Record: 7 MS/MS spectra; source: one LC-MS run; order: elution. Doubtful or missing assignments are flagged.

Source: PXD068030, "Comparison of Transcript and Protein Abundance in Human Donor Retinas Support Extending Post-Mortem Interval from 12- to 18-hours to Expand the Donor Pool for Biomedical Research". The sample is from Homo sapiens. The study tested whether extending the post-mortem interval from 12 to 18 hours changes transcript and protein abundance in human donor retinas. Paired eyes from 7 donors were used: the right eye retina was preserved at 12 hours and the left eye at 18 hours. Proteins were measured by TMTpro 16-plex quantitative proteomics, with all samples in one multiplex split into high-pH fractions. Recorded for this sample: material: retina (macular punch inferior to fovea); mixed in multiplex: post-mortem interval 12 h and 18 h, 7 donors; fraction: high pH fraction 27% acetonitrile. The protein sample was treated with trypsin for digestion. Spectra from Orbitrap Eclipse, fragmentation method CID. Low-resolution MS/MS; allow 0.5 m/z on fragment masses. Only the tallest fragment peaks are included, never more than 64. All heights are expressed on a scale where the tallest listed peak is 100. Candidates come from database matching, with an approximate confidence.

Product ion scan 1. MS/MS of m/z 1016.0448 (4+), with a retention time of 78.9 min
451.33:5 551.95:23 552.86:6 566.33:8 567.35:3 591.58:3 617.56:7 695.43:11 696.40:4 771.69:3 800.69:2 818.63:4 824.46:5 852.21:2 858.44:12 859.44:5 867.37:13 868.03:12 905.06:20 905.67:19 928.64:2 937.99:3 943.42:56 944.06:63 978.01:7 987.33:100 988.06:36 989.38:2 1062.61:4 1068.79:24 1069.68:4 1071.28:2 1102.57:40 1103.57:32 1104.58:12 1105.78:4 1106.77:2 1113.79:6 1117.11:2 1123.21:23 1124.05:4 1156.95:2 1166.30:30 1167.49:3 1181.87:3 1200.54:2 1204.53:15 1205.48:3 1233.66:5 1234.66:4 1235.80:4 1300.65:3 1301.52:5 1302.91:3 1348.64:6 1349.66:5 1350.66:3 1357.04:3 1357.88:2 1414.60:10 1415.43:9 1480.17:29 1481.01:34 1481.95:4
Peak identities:
943.42	b19^3+
1102.57	y6
1103.57	y6 iso1
1480.17	b20^2+
551.95	y6^2+
905.06	b18^3+
867.37	b17^3+
858.44	y4
695.43	y3
1414.60	b19^2+
566.33	y2
1348.64	y8
451.33	y1
1233.66	y7
859.44	y4 iso1
1349.66	y8 iso1
696.40	y3 iso1
1235.80	b16^2+
1234.66	y7 iso1
567.35	y2 iso1
1357.04	b18^2+
928.64	b8^2+
1156.95	b14^2+
Top candidate: (tmtpro)-VDDK(tmtpro)DK(tmtpro)IEGVGAATSAELDMPFYEDK(tmtpro) via the M+1 peak (confidence 99%)

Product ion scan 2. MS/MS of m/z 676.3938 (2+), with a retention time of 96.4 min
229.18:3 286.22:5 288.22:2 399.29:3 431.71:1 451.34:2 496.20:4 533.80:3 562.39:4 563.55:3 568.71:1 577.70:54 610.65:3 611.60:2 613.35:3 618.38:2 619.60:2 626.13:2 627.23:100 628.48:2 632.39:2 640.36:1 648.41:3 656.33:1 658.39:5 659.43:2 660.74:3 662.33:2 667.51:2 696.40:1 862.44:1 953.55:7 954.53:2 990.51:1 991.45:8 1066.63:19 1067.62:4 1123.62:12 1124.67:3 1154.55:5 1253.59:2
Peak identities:
1066.63	b7
1123.62	b8
953.55	b6
286.22	y3
1067.62	b7 iso1
229.18	y2
399.29	y4
1124.67	b8 iso1
667.51	precursor-18^2+
954.53	b6 iso1
696.40	b3
Top candidate: (tmtpro)-DLYSGLIGPL (confidence 80%)

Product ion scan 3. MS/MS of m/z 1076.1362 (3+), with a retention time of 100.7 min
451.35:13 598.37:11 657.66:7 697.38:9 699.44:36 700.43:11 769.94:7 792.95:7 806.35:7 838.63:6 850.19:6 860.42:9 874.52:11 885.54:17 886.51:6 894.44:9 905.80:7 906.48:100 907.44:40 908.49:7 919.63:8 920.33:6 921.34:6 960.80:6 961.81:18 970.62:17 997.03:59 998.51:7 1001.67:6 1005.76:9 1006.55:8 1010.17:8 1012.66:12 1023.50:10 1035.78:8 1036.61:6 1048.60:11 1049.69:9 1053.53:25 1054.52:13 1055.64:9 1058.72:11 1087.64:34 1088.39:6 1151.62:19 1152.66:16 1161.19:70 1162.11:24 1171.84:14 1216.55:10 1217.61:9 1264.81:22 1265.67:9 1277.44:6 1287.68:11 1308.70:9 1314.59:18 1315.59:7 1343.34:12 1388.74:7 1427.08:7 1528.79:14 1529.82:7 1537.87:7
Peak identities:
906.48	y8
1161.19	b16^2+
997.03	b14-18^2+
907.44	y8 iso1
1087.64	b15^2+
1053.53	y9
1151.62	b6
1314.59	b7
970.62	b13^2+
1152.66	b6 iso1
1054.52	y9 iso1
1343.34	b20^2+
1287.68	y11
1023.50	b5
1216.55	y10
1217.61	y10 iso1
894.44	b4
1315.59	b7 iso1
1388.74	y12
Top candidate: (tmtpro)-NWC(cam)EEQYSGGC(cam)YTAYFPPGIMTQY (confidence 90%)

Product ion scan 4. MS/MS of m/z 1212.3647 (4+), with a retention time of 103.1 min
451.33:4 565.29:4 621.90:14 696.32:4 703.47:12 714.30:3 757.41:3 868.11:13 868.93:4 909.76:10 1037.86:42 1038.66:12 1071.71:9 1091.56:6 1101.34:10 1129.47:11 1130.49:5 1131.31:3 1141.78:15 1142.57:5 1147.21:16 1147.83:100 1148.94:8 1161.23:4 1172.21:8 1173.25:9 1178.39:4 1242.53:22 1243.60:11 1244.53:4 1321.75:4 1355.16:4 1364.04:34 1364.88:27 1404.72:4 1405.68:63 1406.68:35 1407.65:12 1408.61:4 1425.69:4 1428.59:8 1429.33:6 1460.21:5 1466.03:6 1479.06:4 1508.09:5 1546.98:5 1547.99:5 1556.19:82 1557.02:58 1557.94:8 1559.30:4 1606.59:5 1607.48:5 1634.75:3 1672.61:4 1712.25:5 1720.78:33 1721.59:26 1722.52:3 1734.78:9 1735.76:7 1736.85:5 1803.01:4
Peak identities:
1556.19	y26^2+
1405.68	b9
1037.86	y26^3+
1406.68	b9 iso1
1364.04	y22^2+
1720.78	y29^2+
1242.53	b8
1147.21	y29^3+
621.90	b8^2+
868.11	b12^2+
703.47	b9^2+
1243.60	b8 iso1
1129.47	b7
1101.34	a7
909.76	y22^3+
1734.78	b12
1071.71	y27^3+
1428.59	y23^2+
1735.76	b12 iso1
1091.56	y7
1606.59	y27^2+
1546.98	y26-18^2+
1130.49	b7 iso1
451.33	y1
757.41	b4
Top candidate: (tmtpro)-SDSYQEDIYPMTPGTEPALTPDEWLGGINRDPVLMSLK(tmtpro) via the M+2 peak (confidence 50%); (tmtpro)-SDSYQEDIYPMTPGTEPALTPDEWLGGIN(deam)RDPVLMSLK(tmtpro) via the M+1 peak (confidence 40%)
A deamidated peptide is hard to tell from a heavier isotope of the unmodified one.

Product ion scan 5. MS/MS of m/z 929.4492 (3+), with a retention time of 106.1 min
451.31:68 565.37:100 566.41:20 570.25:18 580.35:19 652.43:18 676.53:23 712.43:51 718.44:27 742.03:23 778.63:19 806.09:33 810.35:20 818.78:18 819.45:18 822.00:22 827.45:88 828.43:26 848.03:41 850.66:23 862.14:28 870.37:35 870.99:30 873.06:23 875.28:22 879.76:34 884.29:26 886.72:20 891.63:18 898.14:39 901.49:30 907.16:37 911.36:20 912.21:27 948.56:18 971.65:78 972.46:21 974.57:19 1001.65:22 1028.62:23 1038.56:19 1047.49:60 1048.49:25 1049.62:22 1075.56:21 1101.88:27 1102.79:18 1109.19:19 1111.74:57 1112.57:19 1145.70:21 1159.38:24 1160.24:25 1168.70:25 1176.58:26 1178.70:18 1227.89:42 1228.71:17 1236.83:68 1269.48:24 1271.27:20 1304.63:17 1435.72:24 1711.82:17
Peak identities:
565.37	y2
827.45	y4
971.65	b17-18^2+
1236.83	y18^2+
451.31	y1
1047.49	b10
1111.74	b19^2+
712.43	y3
898.14	b16-18^2+
907.16	b16^2+
870.37	y11^2+
806.09	y10^2+
718.44	b13^2+
828.43	y4 iso1
1176.58	b11
1048.49	b10 iso1
1168.70	b20^2+
1435.72	b13
742.03	y9^2+
676.53	y8^2+
1001.65	y13^2+
1075.56	y6
1271.27	y19-18^2+
566.41	y2 iso1
974.57	y5
1109.19	y15^2+
948.56	b9
570.25	b6
1711.82	b15
1304.63	b12
Top candidate: NLSPSASQYVEQMFETFDFNK(tmtpro) (confidence 99%)

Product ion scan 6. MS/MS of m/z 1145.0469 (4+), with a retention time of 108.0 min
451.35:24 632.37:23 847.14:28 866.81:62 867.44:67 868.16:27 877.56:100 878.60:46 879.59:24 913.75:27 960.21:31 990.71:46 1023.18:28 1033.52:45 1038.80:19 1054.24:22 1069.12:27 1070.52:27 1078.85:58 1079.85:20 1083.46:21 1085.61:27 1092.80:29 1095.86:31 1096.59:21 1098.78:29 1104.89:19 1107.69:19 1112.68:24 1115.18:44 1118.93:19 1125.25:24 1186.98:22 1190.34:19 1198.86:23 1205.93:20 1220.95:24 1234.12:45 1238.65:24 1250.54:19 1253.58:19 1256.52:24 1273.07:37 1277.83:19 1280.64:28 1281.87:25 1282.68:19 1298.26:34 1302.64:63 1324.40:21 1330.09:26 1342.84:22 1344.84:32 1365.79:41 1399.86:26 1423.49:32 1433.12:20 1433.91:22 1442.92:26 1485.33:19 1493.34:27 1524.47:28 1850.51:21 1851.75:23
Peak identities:
877.56	y5
878.60	y5 iso1
990.71	y6
1033.52	b14^2+
847.14	y12^2+
1069.12	b15^2+
451.35	y1
632.37	b3
1083.46	y16^2+
1433.12	b21-18^2+
1205.93	b17^2+
1277.83	y8
Top candidate: (tmtpro)-QAQPLC(cam)EELC(cam)QAWFANC(cam)EDDITC(cam)GPTWLPLSEK(tmtpro) via the M+2 peak (confidence 55%)

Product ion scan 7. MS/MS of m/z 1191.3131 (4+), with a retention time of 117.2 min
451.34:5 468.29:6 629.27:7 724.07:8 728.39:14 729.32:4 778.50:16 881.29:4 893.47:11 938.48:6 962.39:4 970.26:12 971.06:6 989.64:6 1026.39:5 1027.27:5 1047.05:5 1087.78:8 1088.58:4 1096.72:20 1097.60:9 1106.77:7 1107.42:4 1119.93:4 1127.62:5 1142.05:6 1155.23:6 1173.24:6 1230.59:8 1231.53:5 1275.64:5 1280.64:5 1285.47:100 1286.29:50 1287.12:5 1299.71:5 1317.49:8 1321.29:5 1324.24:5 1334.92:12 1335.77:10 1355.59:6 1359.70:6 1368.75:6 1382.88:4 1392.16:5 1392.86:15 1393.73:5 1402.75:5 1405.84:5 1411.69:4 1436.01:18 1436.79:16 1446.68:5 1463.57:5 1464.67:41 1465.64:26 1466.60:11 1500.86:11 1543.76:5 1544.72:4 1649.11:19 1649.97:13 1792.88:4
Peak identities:
1285.47	y19^2+
1464.67	b9
1465.64	b9 iso1
1096.72	b16^2+
1649.11	y26^2+
1436.01	y22^2+
778.50	y4
970.26	y14^2+
1334.92	y20^2+
893.47	y5
1317.49	b8
1230.59	b7
1368.75	y8
468.29	b1
938.48	b5
1392.16	y21^2+
451.34	y1
1402.75	b21-18^2+
1446.68	b9-18
1231.53	b7 iso1
1411.69	b21^2+
Top candidate: (tmtpro)-YPEEDYESFPLSESDVPLFC(cam)LPMGATIEC(cam)WDPETK(tmtpro) via the M+2 peak (confidence 99%)